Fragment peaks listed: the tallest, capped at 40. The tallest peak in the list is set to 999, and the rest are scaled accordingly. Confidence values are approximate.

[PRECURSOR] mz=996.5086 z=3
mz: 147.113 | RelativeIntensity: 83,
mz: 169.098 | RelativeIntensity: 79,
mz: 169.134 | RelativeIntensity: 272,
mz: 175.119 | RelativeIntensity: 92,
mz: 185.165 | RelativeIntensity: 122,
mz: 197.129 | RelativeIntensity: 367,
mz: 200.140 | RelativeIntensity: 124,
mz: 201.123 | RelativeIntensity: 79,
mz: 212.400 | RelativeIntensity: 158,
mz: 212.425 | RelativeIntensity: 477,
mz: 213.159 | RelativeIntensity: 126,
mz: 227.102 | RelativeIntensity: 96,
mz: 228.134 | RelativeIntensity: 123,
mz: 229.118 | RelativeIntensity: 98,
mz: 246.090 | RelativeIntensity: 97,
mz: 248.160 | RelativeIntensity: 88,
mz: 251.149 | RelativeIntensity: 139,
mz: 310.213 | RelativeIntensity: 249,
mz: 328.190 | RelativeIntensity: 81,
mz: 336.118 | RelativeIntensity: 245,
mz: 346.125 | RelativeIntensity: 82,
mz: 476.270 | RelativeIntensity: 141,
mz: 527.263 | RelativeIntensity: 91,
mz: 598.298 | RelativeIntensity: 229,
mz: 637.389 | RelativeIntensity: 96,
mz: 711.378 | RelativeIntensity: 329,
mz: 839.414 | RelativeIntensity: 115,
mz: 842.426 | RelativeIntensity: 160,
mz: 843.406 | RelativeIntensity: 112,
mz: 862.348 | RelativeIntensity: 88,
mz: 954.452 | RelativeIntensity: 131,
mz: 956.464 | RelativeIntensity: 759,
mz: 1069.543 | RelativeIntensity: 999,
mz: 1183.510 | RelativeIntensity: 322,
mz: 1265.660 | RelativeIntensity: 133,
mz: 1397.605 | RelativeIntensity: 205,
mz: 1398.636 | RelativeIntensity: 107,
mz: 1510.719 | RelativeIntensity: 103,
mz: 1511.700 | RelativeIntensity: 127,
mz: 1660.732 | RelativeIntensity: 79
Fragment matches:
y1	147.113
internal PV-CO	169.134
internal VL-CO	185.165
internal PV	197.129
internal NI-CO	200.140
internal VT	201.123
internal VL	213.159
internal NI	228.134
internal LD	229.118
internal MN	246.090
y2	248.160
b2	251.149
internal IPV	310.213
internal SEE	346.125
y4	476.270
b4	527.263
b5	598.298
internal PVLVLD	637.389
b6	711.378
y7	839.414
b7	842.426
y8	954.452
b8	956.464
b9	1069.543
y10	1183.510
b11	1265.660
y12	1397.605
y13	1510.719
Top hit: LHFEALMNIPVLVLDVNDDFSEEVTK [99%]
Precursor error: +1.4 ppm
Intensity explained: 77%
Bonds covered: 16 of 25
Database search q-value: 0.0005
From protein: Deoxyguanosine kinase, mitochondrial (DGUOK, Q16854)
Position in protein: 237-262

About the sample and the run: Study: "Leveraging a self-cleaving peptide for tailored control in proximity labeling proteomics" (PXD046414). The sample derives from Homo sapiens. Dox induction 24 h, 50 µM biotin 1 h; RIPA lysis, streptavidin Sepharose pull-down, on-bead trypsin digest; nanoLC on Aurora C18 column, Q Exactive HF, DDA top-12. Sample conditions: material: cells; extract: streptavidin pull-down of biotinylated proteins. The protease used was trypsin. Analysis was carried out on Q Exactive HF. The software merged each recognised isotope cluster into one peak at charge 1.